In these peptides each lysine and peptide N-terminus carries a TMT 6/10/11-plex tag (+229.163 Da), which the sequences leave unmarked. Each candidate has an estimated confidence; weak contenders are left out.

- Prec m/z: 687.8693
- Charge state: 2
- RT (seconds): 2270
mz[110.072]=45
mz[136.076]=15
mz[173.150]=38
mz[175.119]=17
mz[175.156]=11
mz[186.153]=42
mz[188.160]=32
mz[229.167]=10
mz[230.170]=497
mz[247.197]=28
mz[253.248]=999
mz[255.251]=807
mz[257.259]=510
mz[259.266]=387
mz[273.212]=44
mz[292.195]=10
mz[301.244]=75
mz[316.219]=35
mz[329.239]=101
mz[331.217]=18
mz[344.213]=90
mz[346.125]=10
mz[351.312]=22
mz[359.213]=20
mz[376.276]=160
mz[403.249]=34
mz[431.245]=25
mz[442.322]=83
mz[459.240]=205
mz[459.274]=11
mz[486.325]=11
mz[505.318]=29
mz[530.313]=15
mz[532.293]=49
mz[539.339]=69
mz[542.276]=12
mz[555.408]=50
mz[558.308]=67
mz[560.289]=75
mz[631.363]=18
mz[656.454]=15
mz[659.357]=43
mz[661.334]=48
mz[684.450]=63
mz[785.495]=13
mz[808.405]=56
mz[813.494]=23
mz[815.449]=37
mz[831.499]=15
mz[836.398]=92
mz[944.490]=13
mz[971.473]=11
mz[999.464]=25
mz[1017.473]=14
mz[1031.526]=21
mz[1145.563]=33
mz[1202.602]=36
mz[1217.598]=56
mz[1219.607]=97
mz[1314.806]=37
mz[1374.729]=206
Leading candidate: NSEEFYK (confidence 90%)
Chemical formula: C57[13C]8H97N11[15N]2O19 | Error: +0.6 ppm | Order not shown by the fragments: E4-F5
Assigned peaks: 136.076 [imm. Y]; 230.170 [tag ion]; 316.219 [a1]; 344.213 [b1]; 376.276 [y1]; 403.249 [a2]; 431.245 [b2]; 532.293 [a3]; 539.339 [y2]; 542.276 [b3-H2O]; 560.289 [b3]; 808.405 [a5]; 815.449 [y4]; 836.398 [b5]; 944.490 [y5]; 971.473 [a6]; 999.464 [b6]; 1031.526 [y6]; 1374.729 [parent]

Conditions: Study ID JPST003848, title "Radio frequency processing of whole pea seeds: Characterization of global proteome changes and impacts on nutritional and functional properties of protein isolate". Sample source (organism): Lathyrus oleraceus subsp. oleraceus. The sample: material: seed protein isolate. The proteins had been digested by trypsin. What were the spectra measured on? Q Exactive.